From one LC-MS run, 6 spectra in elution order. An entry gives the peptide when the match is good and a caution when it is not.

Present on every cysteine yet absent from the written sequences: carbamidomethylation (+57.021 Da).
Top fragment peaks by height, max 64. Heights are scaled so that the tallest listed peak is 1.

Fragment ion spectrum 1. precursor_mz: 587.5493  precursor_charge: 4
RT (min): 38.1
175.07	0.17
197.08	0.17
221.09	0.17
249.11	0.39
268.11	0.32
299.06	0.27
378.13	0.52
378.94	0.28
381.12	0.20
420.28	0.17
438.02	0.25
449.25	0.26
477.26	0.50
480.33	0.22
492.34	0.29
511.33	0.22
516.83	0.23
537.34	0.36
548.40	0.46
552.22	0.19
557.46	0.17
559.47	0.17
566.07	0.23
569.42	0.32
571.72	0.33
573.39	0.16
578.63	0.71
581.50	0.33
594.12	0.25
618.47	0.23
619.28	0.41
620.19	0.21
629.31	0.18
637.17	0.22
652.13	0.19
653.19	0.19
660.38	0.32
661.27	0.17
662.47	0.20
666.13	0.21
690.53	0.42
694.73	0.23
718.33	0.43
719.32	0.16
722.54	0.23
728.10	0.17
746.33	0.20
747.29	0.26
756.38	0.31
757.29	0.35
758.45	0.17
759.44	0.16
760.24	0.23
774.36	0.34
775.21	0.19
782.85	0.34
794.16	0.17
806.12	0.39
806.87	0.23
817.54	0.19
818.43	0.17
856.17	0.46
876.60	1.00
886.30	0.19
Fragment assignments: y4 (492.34) | y5 (629.31) | y6 (757.29) | y11(2+) (594.12) | y12(2+) (662.47) | y14(2+) (756.38) | y15(2+) (806.12) | b5 (566.07) | b13(2+) (666.13) | b20(3+) (690.53) | b2-H2O (249.11) | b3-H2O (378.13) | b4-H2O (477.26) | b7-H2O (718.33) | b18(3+) or b6-H2O (619.28) | b6 or b12(2+) (637.17) | b7-H2O 13C (719.32) | y6 13C (758.45)
Match: EHEVAAVVSTHIGAGMQHTIMK with an M+1 precursor
ID confidence: confident, 99%

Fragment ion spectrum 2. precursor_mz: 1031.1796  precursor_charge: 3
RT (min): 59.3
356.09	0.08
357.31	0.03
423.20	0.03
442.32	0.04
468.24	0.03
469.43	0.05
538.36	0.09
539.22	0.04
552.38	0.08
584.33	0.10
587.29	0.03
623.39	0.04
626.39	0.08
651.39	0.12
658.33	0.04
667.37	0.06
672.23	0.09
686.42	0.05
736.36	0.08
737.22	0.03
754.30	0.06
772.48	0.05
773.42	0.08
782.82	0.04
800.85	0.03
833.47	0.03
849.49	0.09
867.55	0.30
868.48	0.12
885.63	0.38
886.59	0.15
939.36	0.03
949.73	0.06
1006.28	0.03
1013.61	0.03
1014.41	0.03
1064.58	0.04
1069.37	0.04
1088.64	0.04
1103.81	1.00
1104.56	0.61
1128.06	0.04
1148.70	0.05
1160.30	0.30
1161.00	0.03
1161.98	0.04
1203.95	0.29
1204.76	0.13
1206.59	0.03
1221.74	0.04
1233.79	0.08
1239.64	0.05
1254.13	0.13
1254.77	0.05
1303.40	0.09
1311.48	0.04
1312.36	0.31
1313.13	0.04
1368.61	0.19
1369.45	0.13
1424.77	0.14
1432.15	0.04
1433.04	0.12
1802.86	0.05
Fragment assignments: y10 (1148.70) | y17(3+) (651.39) | y20(2+) (1103.81) | y20(3+) (736.36) | y21(2+) (1160.30) | y22(2+) (1203.95) | y23(2+) (1254.13) | y25(2+) (1368.61) | y26(2+) (1432.15) | b3 (356.09) | b4 (469.43) | b5 (584.33) | b7 (772.48) | b8 (885.63) | b12 (1239.64) | b6-H2O (667.37) | b7-H2O (754.30) | b8-H2O (867.55) | b12-H2O (1221.74) | y6 or y12(2+) (672.23) | b8 13C (886.59)
Match: VQQIDTSIPTGVYAQFHGPSYETPAEVR with an M+1 precursor
ID confidence: probable, 85%
Other candidates: something unlisted - unlikely, 15%

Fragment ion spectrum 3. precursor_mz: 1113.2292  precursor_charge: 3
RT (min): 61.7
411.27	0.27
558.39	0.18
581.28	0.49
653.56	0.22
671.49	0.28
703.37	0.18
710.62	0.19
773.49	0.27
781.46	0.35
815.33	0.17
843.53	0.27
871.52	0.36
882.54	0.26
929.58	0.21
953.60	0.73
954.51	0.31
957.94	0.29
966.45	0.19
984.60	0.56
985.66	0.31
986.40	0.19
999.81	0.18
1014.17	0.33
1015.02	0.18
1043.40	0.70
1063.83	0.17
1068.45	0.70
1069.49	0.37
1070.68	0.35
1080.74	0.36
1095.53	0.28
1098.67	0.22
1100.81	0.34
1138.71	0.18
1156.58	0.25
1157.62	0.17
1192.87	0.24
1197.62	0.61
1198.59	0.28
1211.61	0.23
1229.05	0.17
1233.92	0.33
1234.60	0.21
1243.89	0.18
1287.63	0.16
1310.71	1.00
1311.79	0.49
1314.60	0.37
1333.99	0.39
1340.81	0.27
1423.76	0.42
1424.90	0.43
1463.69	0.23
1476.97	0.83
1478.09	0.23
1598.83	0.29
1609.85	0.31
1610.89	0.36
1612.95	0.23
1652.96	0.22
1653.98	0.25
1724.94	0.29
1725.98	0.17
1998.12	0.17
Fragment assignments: y3 (411.27) | y5 (581.28) | y6 (710.62) | y7 (781.46) | y8 (882.54) | y9 (953.60) | y10 (1068.45) | y11 (1197.62) | y12 (1310.71) | y13 (1423.76) | y15 (1609.85) | y16 (1724.94) | y20(2+) (1063.83) | y23(2+) (1233.92) | y25(2+) (1333.99) | b6 (558.39) | b7 (671.49) | b9 (871.52) | b10 (984.60) | b11 (1098.67) | b12 (1211.61) | b13 (1340.81) | b16 (1612.95) | b19(2+) (957.94) | b20(2+) (1014.17) | b23(2+) (1192.87) | b26(2+) (1314.60) | b29(2+) (1463.69) | a9 (843.53) | y9 13C (954.51) | b10 13C (985.66) | y10 13C (1069.49) | y11 13C (1198.59) | y12 13C (1311.79) | y13 13C (1424.90) | y15 13C (1610.89) | y16 13C (1725.98)
Match: AADKGDITVINLEGSKDGEILEDATAEGITYK with an M+1 precursor
ID confidence: confident, 98%

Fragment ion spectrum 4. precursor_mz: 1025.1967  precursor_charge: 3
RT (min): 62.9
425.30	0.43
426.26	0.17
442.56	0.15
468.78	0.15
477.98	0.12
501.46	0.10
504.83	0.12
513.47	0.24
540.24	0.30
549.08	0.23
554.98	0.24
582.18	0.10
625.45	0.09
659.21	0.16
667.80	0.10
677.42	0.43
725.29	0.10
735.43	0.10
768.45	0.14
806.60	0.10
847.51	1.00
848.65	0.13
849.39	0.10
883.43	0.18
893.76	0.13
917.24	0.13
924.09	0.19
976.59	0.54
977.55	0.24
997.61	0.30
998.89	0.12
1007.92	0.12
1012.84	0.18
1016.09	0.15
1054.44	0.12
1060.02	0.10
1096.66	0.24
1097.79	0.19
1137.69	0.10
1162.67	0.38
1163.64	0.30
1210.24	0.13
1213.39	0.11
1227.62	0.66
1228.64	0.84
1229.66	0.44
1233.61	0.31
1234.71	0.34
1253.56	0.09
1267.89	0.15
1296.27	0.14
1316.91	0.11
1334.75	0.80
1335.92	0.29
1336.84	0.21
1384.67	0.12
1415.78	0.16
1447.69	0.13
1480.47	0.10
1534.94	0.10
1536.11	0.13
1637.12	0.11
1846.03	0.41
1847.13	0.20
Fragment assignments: y3 (425.30) | y5 (677.42) | y7 (847.51) | y8 (976.59) | y9 (1162.67) | y10 (1233.61) | y11 (1334.75) | y11(2+) (667.80) | y12 (1447.69) | y13 (1534.94) | y16 (1846.03) | y19(2+) (1060.02) | y26(3+) (917.24) | b9 (883.43) | b9(2+) (442.56) | b10(2+) (477.98) | b11(2+) (513.47) | b12 (1096.66) | b12(2+) (549.08) | b13 (1227.62) | a11 (997.61) | y3 13C (426.26) | y7 13C (848.65) | y8 13C (977.55) | b12 13C (1097.79) | y9 13C (1163.64) | y11 13C (1335.92) | y16 13C (1847.13)
Match: RPASLSAAEAAAMPLTSITAWEGLHDHLR with an M+1 precursor
ID confidence: confident, 99%

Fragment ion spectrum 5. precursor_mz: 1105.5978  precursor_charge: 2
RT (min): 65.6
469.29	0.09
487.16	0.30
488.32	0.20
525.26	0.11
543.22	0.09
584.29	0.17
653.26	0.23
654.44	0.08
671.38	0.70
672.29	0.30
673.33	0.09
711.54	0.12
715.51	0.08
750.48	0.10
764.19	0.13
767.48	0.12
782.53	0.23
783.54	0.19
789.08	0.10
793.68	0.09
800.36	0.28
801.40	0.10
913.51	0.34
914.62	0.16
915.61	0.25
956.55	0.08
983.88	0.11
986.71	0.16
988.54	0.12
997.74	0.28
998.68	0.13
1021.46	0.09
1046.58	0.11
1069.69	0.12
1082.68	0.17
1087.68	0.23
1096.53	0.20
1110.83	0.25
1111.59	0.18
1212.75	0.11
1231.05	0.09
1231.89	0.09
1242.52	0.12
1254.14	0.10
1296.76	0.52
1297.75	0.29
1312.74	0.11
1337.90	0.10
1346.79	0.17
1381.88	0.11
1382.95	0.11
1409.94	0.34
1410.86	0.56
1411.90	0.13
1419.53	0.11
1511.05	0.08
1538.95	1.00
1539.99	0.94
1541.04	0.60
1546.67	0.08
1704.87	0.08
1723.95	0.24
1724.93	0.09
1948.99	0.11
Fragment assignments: y5 (487.16) | y7 (671.38) | y8 (800.36) | y9 (913.51) | y11 (1212.75) | b5 (469.29) | b8 (767.48) | b10 (997.74) | b11 (1110.83) | b12 (1296.76) | b13 (1409.94) | b14 (1538.95) | y16-NH3 (1723.95) | b16-H2O (1704.87) | a13 (1381.88) | b8-NH3 or y14(2+) (750.48) | a11 or y10-NH3 (1082.68) | y7 13C (672.29) | y8 13C (801.40) | y9 13C (914.62) | b10 13C (998.68) | b12 13C (1297.75) | b14 13C (1539.99) | y16-NH3 13C (1724.93)
Match: RIAAGQLGMVLWLEPSPAGDK with an M+1 precursor
ID confidence: likely, 70%
Other candidates: RIAAGQ[+0.9840]LGMVLWLEPSPAGDK - unlikely, 15%

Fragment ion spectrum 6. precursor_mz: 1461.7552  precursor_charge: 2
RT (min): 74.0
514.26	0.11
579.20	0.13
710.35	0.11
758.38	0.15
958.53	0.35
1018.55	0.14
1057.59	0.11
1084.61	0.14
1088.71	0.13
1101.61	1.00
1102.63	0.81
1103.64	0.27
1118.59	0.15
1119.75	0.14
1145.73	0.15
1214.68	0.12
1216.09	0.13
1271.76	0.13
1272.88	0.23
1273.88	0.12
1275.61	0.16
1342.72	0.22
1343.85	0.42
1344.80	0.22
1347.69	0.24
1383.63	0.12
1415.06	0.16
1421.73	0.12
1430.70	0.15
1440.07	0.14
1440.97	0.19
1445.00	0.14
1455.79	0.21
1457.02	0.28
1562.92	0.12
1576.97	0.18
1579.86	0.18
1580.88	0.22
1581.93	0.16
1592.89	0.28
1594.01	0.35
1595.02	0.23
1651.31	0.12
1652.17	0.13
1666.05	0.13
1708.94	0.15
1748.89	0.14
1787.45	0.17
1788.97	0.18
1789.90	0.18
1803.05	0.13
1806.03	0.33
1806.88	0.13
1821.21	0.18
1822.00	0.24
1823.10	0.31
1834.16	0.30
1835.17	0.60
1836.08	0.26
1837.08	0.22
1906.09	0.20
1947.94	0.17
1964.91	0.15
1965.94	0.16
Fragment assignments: y10 (1101.61) | y11 (1214.68) | y12 (1271.76) | y13 (1342.72) | y14 (1455.79) | y15 (1592.89) | y18 (1834.16) | b16 (1579.86) | y10-NH3 (1084.61) | b7-H2O (710.35) | y22-H2O(2+) or b11 (1088.71) | y10 13C (1102.63)
Match: EEVGTVITSGDGIAHIAGLPSAMANELLR with an M+1 precursor
ID confidence: probable, 85%
Other candidates: something unlisted - unlikely, 15%

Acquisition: This one is from Cutibacterium granulosum DSM 20700. The digesting enzyme was trypsin. The measurements used Orbitrap Fusion Lumos as the mass spectrometer and CID for fragmentation. Fragment tolerance: 0.5 m/z.